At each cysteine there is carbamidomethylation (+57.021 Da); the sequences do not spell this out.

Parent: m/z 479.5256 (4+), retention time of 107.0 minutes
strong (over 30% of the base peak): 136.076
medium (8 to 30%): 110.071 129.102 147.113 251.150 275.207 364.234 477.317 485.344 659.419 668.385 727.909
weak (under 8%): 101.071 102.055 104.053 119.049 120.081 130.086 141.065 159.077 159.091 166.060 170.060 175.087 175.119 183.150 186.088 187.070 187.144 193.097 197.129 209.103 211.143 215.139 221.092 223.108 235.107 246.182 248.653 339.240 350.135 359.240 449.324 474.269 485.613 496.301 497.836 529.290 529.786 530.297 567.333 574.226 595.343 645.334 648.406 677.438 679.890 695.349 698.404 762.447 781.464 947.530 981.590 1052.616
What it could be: {"LHLILSYQGQNYPIKK": "99%"}
Modified residues: none
Molecular formula: C90H143N23O23
Calculated mass: 1914.0727 Da
Precursor error: +0.3 ppm
Bonds covered: 10 of 15
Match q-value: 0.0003
Measured neutral mass: 1914.073 Da
Identified fragments:
  101.071 immonium Q
  110.071 immonium H
  129.102 y1-H2O
  130.086 y1-NH3
  136.076 immonium Y
  147.113 y1
  183.150 int(PI-CO)
  186.088 int(QG)
  211.143 int(PI)
  251.150 b2
  275.207 y2
  339.240 int(PIK)
  364.234 b3
  449.324 a4
  474.269 y8 2+
  477.317 b4
  485.344 y4
  529.786 y9-NH3 2+
  648.406 y5
  659.419 b6-H2O
  677.438 b6
  762.447 y6
  947.530 y8

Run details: Proteins were subjected to digestion with trypsin. Measurements were performed with Q Exactive as the instrument.